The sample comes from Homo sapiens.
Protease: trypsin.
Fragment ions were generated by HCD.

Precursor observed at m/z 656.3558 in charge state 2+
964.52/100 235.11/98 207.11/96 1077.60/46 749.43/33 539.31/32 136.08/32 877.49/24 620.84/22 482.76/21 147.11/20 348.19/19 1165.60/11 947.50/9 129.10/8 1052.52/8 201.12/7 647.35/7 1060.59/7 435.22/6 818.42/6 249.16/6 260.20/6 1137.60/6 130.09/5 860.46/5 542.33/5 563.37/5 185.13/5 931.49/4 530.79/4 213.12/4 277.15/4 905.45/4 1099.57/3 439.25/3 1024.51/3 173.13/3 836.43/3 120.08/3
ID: AYLSQGERFIK [confident, 99%]
Mods: none
Elemental formula: C60H94N16O17
Calculated monoisotopic mass: 1310.6983 Da
Error: -0.9 ppm
Matched intensity: 96%
Backbone bonds with an ion: 9 of 10
From protein: 1-phosphatidylinositol 4,5-bisphosphate phosphodiesterase beta-2 (PLCB2, Q00722)
Species: Homo sapiens
Observed mass: 1310.697 Da
Order taken from the database: G6-E7
Fragment assignments: 120.08 imm F | 129.10 y1-18 | 130.09 y1-17 | 136.08 imm Y | 147.11 y1 | 173.13 int(LS-28) | 201.12 int(LS) | 207.11 a2 | 235.11 b2 | 249.16 int(YL-28) | 260.20 y2 | 277.15 int(YL) | 348.19 b3 | 435.22 b4 | 439.25 y7(2+) | 482.76 y8(2+) | 530.79 y9-17(2+) | 539.31 y9(2+) | 563.37 y4 | 620.84 y10(2+) | 647.35 precursor-18(2+) | 749.43 y6 | 860.46 y7-17 | 877.49 y7 | 905.45 b8 | 947.50 y8-17 | 964.52 y8 | 1024.51 a9 | 1052.52 b9 | 1060.59 y9-17 | 1077.60 y9 | 1137.60 a10 | 1165.60 b10